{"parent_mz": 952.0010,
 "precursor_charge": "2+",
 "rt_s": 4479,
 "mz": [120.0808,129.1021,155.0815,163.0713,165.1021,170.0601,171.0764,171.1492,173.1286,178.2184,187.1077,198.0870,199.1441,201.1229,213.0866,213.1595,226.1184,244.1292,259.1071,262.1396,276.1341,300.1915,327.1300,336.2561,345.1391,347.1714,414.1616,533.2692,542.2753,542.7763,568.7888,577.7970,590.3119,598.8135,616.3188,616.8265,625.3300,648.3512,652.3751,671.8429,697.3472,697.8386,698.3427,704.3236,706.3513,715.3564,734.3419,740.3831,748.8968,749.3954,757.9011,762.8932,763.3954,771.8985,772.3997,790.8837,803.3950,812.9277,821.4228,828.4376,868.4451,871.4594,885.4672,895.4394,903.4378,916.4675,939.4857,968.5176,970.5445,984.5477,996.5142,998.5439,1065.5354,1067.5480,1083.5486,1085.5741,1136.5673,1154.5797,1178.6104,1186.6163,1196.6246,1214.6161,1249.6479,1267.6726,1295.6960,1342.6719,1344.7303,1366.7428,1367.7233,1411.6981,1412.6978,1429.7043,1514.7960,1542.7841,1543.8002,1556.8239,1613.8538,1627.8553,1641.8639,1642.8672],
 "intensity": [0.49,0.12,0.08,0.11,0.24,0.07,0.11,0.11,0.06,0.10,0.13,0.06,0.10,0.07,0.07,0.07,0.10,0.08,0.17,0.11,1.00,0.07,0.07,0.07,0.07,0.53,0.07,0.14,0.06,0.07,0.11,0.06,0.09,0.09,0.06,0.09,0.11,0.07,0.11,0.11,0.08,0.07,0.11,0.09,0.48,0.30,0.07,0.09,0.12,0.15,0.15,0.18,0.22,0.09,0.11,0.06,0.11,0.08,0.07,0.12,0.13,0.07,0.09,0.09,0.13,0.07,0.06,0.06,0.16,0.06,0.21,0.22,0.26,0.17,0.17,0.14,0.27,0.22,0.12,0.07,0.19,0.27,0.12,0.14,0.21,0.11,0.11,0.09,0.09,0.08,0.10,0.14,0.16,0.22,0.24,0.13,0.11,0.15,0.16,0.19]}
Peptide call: FQAPDLRGISEQSLVVSG
Match confidence: 99%
Molecular formula: C83H135N23O28 | From protein: Alpha-2-antiplasmin (SERPINF2, P08697) | Order taken from the database: F1-Q2, P4-R7, S17-G18
Peak annotations: 163.0713 y2 | 262.1396 y3 | 1556.8239 y15 | 1627.8553 y16 | 276.1341 b2 | 347.1714 b3 | 828.4376 b7 | 885.4672 b8 | 998.5439 b9 | 1085.5741 b10 | 1214.6161 b11 | 1342.6719 b12 | 671.8429 b12^2 | 1429.7043 b13 | 715.3564 b13^2 | 1542.7841 b14 | 771.8985 b14^2 | 1641.8639 b15 | 821.4228 b15^2 | 244.1292 y3-H2O | 259.1071 b2-NH3 | 598.8135 b11-H2O^2 | 1411.6981 b13-H2O | 706.3513 b13-H2O^2 | 762.8932 b14-H2O^2 | 812.9277 b15-NH3^2 | 970.5445 a9 | 1186.6163 a11 | 1514.7960 a14 | 1613.8538 a15 | 171.1492 VV-CO internal | 173.1286 IS-CO internal | 187.1077 VS internal | 199.1441 VV internal | 201.1229 IS internal | 213.0866 PD internal | 213.1595 LV internal | 300.1915 SLV internal | 327.1300 SEQ-H2O internal | 345.1391 SEQ internal | 652.3751 PDLRGI internal | 120.0808 immonium F | 763.3954 b14-H2O^2 M+1 | 772.3997 b14^2 M+1 | 1412.6978 b13-H2O M+1 | 1543.8002 b14 M+1 | 1642.8672 b15 M+1

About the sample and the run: The sample was sourced from Homo sapiens. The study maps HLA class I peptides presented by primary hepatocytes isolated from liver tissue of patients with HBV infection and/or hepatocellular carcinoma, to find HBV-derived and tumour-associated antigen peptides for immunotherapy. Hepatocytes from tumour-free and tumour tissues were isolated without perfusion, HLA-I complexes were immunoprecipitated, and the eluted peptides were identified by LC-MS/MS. The sample: extract: HLA-I bound peptides (immunoprecipitation). No protease was added before measurement. Spectra from Orbitrap Fusion Lumos, fragmentation method HCD.